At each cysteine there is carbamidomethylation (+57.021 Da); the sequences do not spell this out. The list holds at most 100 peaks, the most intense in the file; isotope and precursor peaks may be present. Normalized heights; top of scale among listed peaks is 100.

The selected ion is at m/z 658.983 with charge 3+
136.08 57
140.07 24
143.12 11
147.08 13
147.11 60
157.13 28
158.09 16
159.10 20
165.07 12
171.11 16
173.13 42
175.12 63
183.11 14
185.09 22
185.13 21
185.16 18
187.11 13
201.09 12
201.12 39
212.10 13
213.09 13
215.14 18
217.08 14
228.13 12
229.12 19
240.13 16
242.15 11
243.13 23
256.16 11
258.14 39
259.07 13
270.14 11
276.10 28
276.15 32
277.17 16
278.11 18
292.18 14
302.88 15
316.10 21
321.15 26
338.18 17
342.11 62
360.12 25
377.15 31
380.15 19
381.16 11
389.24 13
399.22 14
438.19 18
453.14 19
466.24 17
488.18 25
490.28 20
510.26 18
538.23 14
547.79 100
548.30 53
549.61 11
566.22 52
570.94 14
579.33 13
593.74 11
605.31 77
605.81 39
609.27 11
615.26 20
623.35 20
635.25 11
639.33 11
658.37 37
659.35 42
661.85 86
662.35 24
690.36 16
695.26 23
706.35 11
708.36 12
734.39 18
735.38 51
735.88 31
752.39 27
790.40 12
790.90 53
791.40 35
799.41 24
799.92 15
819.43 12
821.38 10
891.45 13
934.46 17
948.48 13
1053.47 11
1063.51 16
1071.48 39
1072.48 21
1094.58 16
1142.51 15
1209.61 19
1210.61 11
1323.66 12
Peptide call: ETM(ox)QFLN(deam)DRLASYLEK [99%]
Formula: C86H135N21O30S
Monoisotopic mass: 1973.9404 Da
Explained intensity: 41%
Cleavages seen: 10 of 15
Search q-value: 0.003
Observed mass: 1973.927 Da
Marked peaks:
  547.79 y9^2
  661.85 y11^2
  605.31 y10^2
  147.11 y1
  136.08 imm(Y)
  548.30 y9^2+i
  790.90 y13-NH3^2
  735.38 y12^2
  605.81 y10^2+i
  258.14 y2-H2O
  791.40 y13-NH3^2+i
  276.15 y2
  735.88 y12^2+i
  377.15 int(TM(ox)Q)
  488.18 b4-H2O
  360.12 b3-H2O
  662.35 y11^2+i
  799.41 y13^2
  490.28 y8^2
  1209.61 y10
  1094.58 y9
  799.92 y13^2+i
  389.24 y3
  213.09 b2-H2O
  790.40 y13-H2O^2
  639.33 y5
  1210.61 y10+i
  635.25 b5-H2O

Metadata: In terms of species, the sample is from Mus musculus. Experimental condition: genotype: wild type; treatment: anti-MCCA antibody pull-down. Digestion of the proteins employed trypsin. The measurements used Q Exactive as the mass spectrometer and HCD for fragmentation.